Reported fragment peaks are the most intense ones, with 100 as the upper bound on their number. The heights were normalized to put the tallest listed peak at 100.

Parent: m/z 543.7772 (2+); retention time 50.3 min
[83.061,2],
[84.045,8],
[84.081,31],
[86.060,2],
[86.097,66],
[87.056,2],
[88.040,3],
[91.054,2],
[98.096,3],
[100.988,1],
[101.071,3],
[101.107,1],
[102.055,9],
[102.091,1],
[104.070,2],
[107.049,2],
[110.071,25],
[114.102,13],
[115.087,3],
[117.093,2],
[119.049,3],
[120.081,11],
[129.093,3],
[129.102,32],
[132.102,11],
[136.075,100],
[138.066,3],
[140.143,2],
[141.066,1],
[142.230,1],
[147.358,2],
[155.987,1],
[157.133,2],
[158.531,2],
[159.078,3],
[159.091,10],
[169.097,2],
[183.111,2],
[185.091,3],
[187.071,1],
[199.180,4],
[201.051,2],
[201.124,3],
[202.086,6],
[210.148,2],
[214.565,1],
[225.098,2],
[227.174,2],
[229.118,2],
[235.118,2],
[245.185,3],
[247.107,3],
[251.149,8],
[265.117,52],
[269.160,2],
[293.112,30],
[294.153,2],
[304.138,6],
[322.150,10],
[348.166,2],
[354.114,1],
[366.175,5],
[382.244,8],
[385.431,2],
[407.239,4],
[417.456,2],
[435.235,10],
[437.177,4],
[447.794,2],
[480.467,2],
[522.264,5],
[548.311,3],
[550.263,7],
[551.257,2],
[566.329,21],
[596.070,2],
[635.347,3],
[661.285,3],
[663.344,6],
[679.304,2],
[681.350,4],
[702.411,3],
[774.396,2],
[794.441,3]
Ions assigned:
immonium Y: 136.075
immonium L/I: 86.097
a2: 265.117
b2: 293.112
immonium H: 110.071
y5: 566.329
y1: 132.102
internal PSHL: 435.235
internal PSH: 322.150
immonium E: 102.055
immonium E-H2O: 84.045
y3: 382.244
internal HL: 251.149
y6-H2O: 663.344
internal PSH-H2O: 304.138
internal DPSH: 437.177
y6: 681.350
y7: 794.441
internal PS: 185.091
immonium D: 88.040
internal LD-CO: 201.124
y2: 245.185
internal LD: 229.118
internal SH: 225.098
y2-H2O: 227.174
Call: YELDPSHLL
Conf.: 0.99
PTMs: none
Chemical formula: C50H75N11O16
Theoretical neutral mass: 1085.5393 Da
Error: +0.5 ppm
Share of listed intensity explained: 64%
Bonds covered: 6 of 8
Species: Homo sapiens
Order not shown by the fragments: Y1-E2, P5-S6

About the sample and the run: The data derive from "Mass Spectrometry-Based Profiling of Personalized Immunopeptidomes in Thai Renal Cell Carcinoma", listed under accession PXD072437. The sample was obtained from Homo sapiens. Sample conditions: material: kidney tumour tissue; clinical group: renal cell carcinoma; extract: HLA class I immunopeptides (W6/32 immunoprecipitation); fraction: 6. The spectra come from peptides that were not subjected to protease digestion. Instrument: Q Exactive HF.